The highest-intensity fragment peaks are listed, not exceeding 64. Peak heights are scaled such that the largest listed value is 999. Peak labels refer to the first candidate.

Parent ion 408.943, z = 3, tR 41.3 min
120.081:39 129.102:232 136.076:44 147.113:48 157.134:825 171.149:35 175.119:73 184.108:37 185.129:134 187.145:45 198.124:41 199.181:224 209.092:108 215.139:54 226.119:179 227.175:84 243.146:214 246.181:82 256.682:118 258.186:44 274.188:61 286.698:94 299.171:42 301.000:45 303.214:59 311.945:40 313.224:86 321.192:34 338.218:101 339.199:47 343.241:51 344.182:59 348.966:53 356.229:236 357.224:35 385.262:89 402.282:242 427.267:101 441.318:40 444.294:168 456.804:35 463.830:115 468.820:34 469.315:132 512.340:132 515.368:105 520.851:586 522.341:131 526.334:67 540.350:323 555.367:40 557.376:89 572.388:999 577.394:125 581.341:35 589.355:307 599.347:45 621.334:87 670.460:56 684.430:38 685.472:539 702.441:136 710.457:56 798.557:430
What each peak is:
y1 +K 147.113
y2 +R 303.214
y3 +V 402.282
y4 +L 515.368
y4++ 258.186
y5 +G 572.388
y5++ 286.698
y6 +I 685.472
y6++ 343.241
y7 +L 798.557
y8++ +K 463.830
y9++ +N 520.851
y10++ +I 577.394
y10+++ 385.262
b2 +AI 185.129
b3 +N 299.171
b4 +K 427.267
b5 +L 540.350
b7 +IG 710.457
y1-H2O 129.102
y5-NH3 555.367
y9-NH3++ 512.340
b5-H2O 522.341
a2 157.134
LI-CO internal 199.181
LI internal 227.175
NK internal 243.146
INK internal 356.229
INKL internal 469.315
Shortlist: {"AINKLIGLVRK": "99%"}
Monoisotopic mass: 1223.8078 Da | Explained intensity: 72% | Backbone bonds with an ion: 10 of 10 | Residues whose order the peaks leave open: none

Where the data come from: Biological source: Homo sapiens. Peptides were produced with trypsin as the protease. Method used for fragmentation: HCD.